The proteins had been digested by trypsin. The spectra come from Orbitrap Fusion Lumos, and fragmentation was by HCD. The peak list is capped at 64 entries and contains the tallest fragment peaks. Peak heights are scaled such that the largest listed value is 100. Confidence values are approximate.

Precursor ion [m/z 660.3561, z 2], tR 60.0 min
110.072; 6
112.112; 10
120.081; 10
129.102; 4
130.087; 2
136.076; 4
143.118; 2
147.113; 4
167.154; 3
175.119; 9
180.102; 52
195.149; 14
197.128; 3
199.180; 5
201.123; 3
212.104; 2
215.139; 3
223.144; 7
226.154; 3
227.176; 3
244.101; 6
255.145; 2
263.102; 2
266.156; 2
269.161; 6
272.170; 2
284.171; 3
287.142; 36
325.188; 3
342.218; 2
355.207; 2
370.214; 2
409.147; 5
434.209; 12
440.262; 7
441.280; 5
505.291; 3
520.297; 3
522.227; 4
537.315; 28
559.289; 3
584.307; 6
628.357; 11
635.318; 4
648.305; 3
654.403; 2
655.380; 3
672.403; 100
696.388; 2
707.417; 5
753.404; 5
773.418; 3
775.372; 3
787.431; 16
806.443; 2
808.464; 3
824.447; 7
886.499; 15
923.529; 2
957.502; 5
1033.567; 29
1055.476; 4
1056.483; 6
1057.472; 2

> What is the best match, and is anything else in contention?
(+26.02)-IM(+15.99)FVDPSLTVR (fairly confident, 90%)

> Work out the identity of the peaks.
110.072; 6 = ?
112.112; 10 = a1
120.081; 10 = immonium F
129.102; 4 = ?
130.087; 2 = ?
136.076; 4 = ?
143.118; 2 = ?
147.113; 4 = ?
167.154; 3 = ?
175.119; 9 = y1
180.102; 52 = ?
195.149; 14 = ?
197.128; 3 = internal LT-H2O
199.180; 5 = ?
201.123; 3 = internal SL
212.104; 2 = ?
215.139; 3 = internal LT
223.144; 7 = b2-CH4SO
226.154; 3 = ?
227.176; 3 = ?
244.101; 6 = ?
255.145; 2 = ?
263.102; 2 = ?
266.156; 2 = ?
269.161; 6 = ?
272.170; 2 = ?
284.171; 3 = ?
287.142; 36 = b2
325.188; 3 = ?
342.218; 2 = ?
355.207; 2 = ?
370.214; 2 = b3-CH4SO
409.147; 5 = ?
434.209; 12 = b3
440.262; 7 = ?
441.280; 5 = ?
505.291; 3 = ?
520.297; 3 = ?
522.227; 4 = ?
537.315; 28 = ?
559.289; 3 = ?
584.307; 6 = b5-CH4SO
628.357; 11 = precursor-CH4SO++
635.318; 4 = ?
648.305; 3 = b5
654.403; 2 = ?
655.380; 3 = y6-NH3
672.403; 100 = y6
696.388; 2 = ?
707.417; 5 = ?
753.404; 5 = ?
773.418; 3 = ?
775.372; 3 = ?
787.431; 16 = y7
806.443; 2 = ?
808.464; 3 = ?
824.447; 7 = ?
886.499; 15 = y8
923.529; 2 = ?
957.502; 5 = ?
1033.567; 29 = y9
1055.476; 4 = ?
1056.483; 6 = ?
1057.472; 2 = ?